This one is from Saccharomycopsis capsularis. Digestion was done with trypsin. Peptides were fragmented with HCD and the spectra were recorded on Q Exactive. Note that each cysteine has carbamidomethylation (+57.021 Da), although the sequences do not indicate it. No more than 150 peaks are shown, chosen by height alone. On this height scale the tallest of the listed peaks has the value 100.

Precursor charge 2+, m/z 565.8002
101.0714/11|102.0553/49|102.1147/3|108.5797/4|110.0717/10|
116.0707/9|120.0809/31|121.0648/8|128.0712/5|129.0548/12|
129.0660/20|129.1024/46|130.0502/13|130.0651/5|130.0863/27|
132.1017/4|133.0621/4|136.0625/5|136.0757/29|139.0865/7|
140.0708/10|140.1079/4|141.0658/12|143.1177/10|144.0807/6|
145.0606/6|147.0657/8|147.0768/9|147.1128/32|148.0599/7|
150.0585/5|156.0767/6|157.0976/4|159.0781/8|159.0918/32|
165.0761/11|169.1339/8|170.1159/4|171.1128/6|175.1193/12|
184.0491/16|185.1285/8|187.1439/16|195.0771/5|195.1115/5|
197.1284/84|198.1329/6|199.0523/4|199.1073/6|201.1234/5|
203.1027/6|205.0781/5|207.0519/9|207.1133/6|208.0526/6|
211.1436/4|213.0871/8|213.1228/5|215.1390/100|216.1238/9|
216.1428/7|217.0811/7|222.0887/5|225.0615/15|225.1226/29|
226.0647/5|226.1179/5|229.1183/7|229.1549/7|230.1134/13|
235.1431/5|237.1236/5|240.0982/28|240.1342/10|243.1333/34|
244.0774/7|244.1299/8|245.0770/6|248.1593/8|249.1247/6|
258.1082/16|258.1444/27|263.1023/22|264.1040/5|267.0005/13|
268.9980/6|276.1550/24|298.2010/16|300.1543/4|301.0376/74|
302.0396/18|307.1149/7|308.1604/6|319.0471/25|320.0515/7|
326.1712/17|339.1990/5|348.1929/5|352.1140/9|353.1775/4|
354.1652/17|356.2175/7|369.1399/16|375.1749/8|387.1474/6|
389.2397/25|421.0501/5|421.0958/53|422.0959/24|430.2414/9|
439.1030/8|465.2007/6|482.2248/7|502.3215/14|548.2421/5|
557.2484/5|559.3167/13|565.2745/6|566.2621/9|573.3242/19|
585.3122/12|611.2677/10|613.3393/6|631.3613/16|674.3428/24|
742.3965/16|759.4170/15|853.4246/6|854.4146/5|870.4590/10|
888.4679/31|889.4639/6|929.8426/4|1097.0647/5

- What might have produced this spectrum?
  ELEQELLEK - 0.99

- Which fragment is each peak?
  101.0714 imm. Q, 102.0553 a1+, 129.1024 y1-H2O+, 130.0863 y1-NH3+, 147.1128 y1+, 215.1390 a2+, 216.1428 a2+ iso1, 225.1226 b2-H2O+, 243.1333 b2+, 258.1444 y2-H2O+, 276.1550 y2+, 354.1652 b3-H2O+, 356.2175 internal ELL, 369.1399 internal EQE-H2O, 387.1474 internal EQE, 389.2397 y3+, 482.2248 b4-H2O+, 502.3215 y4+, 611.2677 b5-H2O+, 631.3613 y5+, 742.3965 y6-NH3+, 759.4170 y6+, 870.4590 y7-H2O+, 888.4679 y7+, 889.4639 y7+ iso1